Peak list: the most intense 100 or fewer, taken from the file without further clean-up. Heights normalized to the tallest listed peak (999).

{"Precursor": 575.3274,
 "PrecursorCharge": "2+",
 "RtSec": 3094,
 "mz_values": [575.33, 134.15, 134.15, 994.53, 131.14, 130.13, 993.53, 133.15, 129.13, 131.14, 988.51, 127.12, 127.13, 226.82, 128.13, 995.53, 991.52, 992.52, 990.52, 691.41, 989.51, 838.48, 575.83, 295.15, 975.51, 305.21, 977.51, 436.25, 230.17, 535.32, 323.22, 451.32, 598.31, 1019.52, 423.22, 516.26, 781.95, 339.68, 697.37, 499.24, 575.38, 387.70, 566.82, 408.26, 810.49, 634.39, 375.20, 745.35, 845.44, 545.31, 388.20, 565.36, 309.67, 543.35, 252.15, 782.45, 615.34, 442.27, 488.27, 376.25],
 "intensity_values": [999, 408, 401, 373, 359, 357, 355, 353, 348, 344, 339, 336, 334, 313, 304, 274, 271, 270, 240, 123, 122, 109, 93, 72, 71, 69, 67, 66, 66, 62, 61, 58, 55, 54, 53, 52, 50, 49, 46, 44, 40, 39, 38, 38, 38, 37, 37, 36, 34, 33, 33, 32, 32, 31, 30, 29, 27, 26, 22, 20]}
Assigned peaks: 127.12 reporter ion | 127.13 reporter ion | 128.13 reporter ion | 129.13 reporter ion | 130.13 reporter ion | 131.14 reporter ion | 131.14 reporter ion | 133.15 reporter ion | 134.15 reporter ion | 134.15 reporter ion | 295.15 y2-NH3+ | 305.21 intact tag | 408.26 a1+ | 436.25 b1+ | 488.27 b6++ | 499.24 y4-NH3+ | 516.26 y4+ | 535.32 b2+ | 566.82 precursor-NH3++ | 575.33 precursor++ | 575.83 precursor++ M+1 | 598.31 y5-NH3+ | 615.34 y5+ | 634.39 b3+ | 691.41 b4+ | 697.37 y6-NH3+ | 810.49 a5+ | 838.48 b5+
Proposed peptide: (+304.21)-MVVGFHR (99%)
Chemical formula: C46[13C]7H85N13[15N]2O11S | Calculated monoisotopic mass: 1148.6449 Da | Cleavages seen: 6 of 6 | Protein match: Carbonic anhydrase (cah, Q6MKW8) | Protein positions: 31-37 | Observed mass: 1148.640 Da

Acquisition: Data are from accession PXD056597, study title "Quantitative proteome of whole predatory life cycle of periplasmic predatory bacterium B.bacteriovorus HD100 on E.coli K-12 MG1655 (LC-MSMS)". The material is from Bdellovibrio bacteriovorus HD100. The sample: strain: HD100 and K-12 MG1655; material: cell pellet; genotype: wild type; medium: Ca/HEPES buffer. Protease for the digest: trypsin. Mass spectrometer: Orbitrap Fusion Lumos.